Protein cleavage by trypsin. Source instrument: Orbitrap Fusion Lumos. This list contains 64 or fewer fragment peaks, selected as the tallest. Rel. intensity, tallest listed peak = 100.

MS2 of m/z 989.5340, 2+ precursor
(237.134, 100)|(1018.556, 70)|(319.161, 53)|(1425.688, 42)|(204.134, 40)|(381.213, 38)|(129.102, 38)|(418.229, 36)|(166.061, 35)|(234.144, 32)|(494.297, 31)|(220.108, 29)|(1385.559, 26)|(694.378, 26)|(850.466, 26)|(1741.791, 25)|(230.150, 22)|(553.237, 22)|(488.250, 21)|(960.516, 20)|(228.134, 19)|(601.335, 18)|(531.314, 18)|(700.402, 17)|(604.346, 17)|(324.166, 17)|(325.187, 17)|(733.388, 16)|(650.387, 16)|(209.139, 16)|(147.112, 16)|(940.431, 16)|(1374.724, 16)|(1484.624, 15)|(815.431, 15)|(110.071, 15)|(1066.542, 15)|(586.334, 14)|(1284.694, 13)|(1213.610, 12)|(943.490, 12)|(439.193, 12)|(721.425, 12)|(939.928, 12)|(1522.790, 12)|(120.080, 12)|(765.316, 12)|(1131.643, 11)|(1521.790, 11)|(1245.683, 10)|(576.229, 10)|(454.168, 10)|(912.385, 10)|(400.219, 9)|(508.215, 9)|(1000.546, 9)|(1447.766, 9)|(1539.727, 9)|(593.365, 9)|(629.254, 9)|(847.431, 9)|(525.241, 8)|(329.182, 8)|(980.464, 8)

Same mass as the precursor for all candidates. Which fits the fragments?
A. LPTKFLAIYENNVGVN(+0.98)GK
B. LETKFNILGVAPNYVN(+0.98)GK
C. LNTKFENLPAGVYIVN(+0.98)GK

Answer: C
Matches among the b and y ions: 4 for A, 6 for B and 20 for C.

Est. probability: 99%
Peak labels: 147.112 y1, 204.134 y2, 319.161 y3, 418.229 y4, 531.314 y5, 694.378 y6, 850.466 y8, 1018.556 y10, 1131.643 y11, 1245.683 y12, 1374.724 y13, 1521.790 y14, 228.134 b2, 329.182 b3, 604.346 b5, 733.388 b6, 847.431 b7, 960.516 b8, 1284.694 b12, 1447.766 b13, 129.102 y1-H2O, 400.219 y4-H2O, 586.334 b5-H2O, 943.490 b8-NH3, 325.187 internal NLP, 488.250 internal PAGVY, 601.335 internal PAGVYI, 120.080 F immonium, 1522.790 y14 iso1